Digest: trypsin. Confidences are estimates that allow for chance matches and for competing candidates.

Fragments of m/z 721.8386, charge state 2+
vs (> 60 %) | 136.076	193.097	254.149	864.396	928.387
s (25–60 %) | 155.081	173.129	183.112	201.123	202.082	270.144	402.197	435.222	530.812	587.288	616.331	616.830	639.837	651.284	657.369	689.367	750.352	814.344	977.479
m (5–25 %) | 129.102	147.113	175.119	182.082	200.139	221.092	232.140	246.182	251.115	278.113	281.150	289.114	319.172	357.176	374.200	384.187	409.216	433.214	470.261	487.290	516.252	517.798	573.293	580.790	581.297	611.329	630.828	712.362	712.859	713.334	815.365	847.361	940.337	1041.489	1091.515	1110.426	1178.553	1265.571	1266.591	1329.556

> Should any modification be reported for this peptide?
Yes. Modification entry: oxidation on M9.

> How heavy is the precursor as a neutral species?
Using (m/z − 1.00728) × 2, the mass is 1441.663 Da.

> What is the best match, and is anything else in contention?
ISSNINYAM(ox)NSGR - confident, 99%

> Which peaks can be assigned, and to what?
mz,ion
175.119,y1
232.140,y2
319.172,y3
433.214,y4
651.284,y6
814.344,y7
928.387,y8
201.123,b2
402.197,b4
516.252,y5-CH4SO
587.288,y6-CH4SO
750.352,y7-CH4SO
864.396,y8-CH4SO
977.479,y9-CH4SO
1091.515,y10-CH4SO
1178.553,y11-CH4SO
183.112,b2-H2O
270.144,b3-H2O
384.187,b4-H2O
173.129,a2
374.200,a4
289.114,int. SSN
136.076,Y immonium

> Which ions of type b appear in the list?
b2 and b4.

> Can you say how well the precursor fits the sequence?
Calculation gives m/z 721.8383, hence an error of +0.5 ppm.

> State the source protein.
SusC/RagA family TonB-linked outer membrane protein (GCM10007049_34910, A0A918QBZ1, Echinicola pacifica), residues 303 to 315.